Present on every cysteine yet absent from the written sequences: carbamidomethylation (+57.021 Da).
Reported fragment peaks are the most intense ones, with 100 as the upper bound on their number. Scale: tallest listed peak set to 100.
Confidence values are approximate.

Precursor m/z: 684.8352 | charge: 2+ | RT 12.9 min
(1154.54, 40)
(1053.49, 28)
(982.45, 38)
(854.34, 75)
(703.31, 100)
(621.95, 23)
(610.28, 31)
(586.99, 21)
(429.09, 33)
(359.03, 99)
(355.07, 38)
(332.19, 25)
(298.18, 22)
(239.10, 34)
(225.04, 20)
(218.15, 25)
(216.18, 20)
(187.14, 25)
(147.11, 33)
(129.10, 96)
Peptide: ITTAKEN(deam)YDNAK, probable
Mods: deamidation on N7 | Theoretical neutral mass: 1367.6569 Da | Precursor mass error: -0.8 ppm | Share of listed intensity explained: 53% | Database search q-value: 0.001 | Protein: Attractin (ATRN, O75882) | Residues: 802-813 | Residues the ladder does not order: I1-T2, E6-N7, Y8-D9
Annotated peaks:
mz,ion
129.10,y1-H2O+
147.11,y1+
187.14,a2+
218.15,y2+
298.18,b3-H2O+
332.19,y3+
610.28,y5+
854.34,y7+
982.45,y8+
1053.49,y9+
1154.54,y10+

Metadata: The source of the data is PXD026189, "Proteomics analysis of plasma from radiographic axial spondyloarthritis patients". Sampled organism(s): Homo sapiens. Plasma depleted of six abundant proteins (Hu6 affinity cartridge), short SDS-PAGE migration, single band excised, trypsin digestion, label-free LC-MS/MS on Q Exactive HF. The sample: material: depleted plasma; treatment: adalimumab; clinical group: axial spondyloarthritis, responder. Enzyme: trypsin. Note that the instrument was Q Exactive HF.